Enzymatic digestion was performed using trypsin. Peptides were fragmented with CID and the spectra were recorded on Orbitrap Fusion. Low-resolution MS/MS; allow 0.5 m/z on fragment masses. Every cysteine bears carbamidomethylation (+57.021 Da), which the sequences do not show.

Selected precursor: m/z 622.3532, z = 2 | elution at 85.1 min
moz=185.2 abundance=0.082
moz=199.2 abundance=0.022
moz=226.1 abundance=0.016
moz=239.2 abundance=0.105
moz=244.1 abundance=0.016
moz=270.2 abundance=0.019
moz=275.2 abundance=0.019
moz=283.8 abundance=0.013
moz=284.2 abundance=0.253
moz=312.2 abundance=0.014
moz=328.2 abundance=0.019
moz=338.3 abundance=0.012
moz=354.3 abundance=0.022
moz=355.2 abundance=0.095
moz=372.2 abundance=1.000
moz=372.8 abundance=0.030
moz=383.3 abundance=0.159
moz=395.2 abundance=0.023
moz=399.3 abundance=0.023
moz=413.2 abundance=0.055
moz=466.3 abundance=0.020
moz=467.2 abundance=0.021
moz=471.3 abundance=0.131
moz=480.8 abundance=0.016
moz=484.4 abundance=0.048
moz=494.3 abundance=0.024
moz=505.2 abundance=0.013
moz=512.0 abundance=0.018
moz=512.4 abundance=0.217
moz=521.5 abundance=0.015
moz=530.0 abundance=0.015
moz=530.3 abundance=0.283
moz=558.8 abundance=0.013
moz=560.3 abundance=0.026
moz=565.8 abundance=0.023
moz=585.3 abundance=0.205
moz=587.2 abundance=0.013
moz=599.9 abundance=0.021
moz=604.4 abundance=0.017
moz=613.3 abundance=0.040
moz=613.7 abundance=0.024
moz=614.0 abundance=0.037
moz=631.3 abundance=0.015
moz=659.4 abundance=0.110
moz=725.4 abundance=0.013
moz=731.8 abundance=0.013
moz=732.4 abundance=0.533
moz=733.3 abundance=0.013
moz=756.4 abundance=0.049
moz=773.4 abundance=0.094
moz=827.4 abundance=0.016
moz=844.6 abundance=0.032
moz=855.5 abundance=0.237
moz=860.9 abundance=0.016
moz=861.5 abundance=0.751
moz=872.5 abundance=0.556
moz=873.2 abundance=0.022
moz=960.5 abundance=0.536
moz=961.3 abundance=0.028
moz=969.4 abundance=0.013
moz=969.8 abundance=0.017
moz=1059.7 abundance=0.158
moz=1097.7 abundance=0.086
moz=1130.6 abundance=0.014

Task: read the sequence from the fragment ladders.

The precursor appears at m/z 622.3532 with charge 2+; its neutral mass is 1242.692 Da.

y-ion ladder, read starting at the C-terminus, from H2O plus a proton (19.018):
y? 275.2: +256.2 = a mass that would fit K/Q + K/Q
y? 372.2: +97.0 = P
y? 471.3: +99.1 = V
y? 585.3: +114.0 = N
y? 732.4: +147.1 = F
y? 861.5: +129.1 = E
y? 960.5: +99.0 = V
y? 1059.7: +99.2 = V
Subtracting the last y ion from MH+: 184.0 = perhaps A + L/I, or P + S (order unknown)

From the N-terminus, the b series, with one proton (1.007) as its origin:
b2 185.2: +184.2 = perhaps A + L/I, or P + S (order unknown)
b3 284.2: +99.0 = V
b4 383.3: +99.1 = V
b5 512.4: +129.1 = E
b6 659.4: +147.0 = F
b7 773.4: +114.0 = N
b8 872.5: +99.1 = V
b? 1097.7: +225.2 = perhaps K/Q + P (order unknown)
(MH+ - H2O) less the final b ion: 128.0 = K/Q

From b 1097.7, y 275.2 and the neutral mass: 128.2 = perhaps K/Q, or A + G (order unknown)

Reading, N- to C-terminus: [184.2]VVEFNVP[128.2](K/Q) (unresolved stretches are given as masses).

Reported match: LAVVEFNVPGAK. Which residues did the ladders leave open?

184.2 Da is LA, whose residues add up to 184.121.
128.2 Da is GA, whose residues add up to 128.059.
Whole peptide: calculated 1242.697 Da, measured 1242.692.

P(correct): 0.99
What each peak is: b2 = 185.2, y3 = 275.2, b3 = 284.2, y4-H2O = 354.3, y4-NH3 or a4 = 355.2, y4 = 372.2, b4 = 383.3, y5 = 471.3, a5 = 484.4, b5-H2O = 494.3, b5 = 512.4, y10++ = 530.3, y11++ = 565.8, y6 = 585.3, parent-H2O++ = 613.3, b6 = 659.4, y7 = 732.4, y7 iso1 = 733.3, b7-NH3 = 756.4, b7 = 773.4, b8-NH3 = 855.5, y8 = 861.5, b8 = 872.5, y9 = 960.5, y10 = 1059.7, b11 = 1097.7